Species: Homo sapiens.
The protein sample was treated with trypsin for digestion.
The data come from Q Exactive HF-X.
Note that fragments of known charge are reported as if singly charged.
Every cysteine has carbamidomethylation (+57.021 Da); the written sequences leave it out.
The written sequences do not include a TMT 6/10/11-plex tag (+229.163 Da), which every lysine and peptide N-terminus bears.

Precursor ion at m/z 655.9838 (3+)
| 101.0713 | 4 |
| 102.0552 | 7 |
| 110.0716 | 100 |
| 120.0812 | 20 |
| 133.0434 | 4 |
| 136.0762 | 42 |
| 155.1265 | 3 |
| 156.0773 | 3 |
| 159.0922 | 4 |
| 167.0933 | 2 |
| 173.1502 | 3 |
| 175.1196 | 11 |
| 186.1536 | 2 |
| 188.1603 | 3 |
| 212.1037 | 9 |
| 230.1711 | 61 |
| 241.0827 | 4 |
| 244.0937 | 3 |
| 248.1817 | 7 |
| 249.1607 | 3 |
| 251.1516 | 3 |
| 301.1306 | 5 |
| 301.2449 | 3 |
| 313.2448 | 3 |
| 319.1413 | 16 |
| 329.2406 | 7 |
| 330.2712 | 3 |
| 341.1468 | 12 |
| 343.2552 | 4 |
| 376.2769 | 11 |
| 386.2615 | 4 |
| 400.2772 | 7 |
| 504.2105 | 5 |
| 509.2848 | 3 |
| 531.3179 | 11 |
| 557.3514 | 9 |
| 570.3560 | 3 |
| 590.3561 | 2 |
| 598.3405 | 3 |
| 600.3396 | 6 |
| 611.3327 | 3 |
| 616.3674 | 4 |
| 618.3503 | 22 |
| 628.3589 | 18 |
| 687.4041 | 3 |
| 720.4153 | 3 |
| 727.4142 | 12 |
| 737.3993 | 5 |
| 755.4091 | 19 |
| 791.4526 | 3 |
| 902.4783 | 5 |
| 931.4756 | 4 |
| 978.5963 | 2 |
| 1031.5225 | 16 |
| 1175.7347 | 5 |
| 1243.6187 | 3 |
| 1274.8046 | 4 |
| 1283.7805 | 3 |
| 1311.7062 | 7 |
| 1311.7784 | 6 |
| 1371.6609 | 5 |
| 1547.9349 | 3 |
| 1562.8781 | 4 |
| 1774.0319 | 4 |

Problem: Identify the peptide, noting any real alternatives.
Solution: VAMSHFEPNEYIHY
Reliability: firm, 99%

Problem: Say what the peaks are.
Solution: 110.0716: imm(H) | 230.1711: cleaved tag | 136.0762: imm(Y) | 618.3503: b4 | 120.0812: imm(F) | 755.4091: b5 | 1031.5225: b7 | 319.1413: y2 | 727.4142: a5 | 341.1468: EPN internal | 531.3179: b3 | 212.1037: PN internal | 329.2406: b1 | 102.0552: imm(E) | 400.2772: b2 | 600.3396: b4-H2O | 504.2105: PNEY internal | 737.3993: b5-H2O | 902.4783: b6 | 1371.6609: b10 | 301.1306: y2-H2O | 301.2449: a1 | 244.0937: NE internal | 251.1516: IH internal | 590.3561: a4

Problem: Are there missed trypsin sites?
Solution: It has none.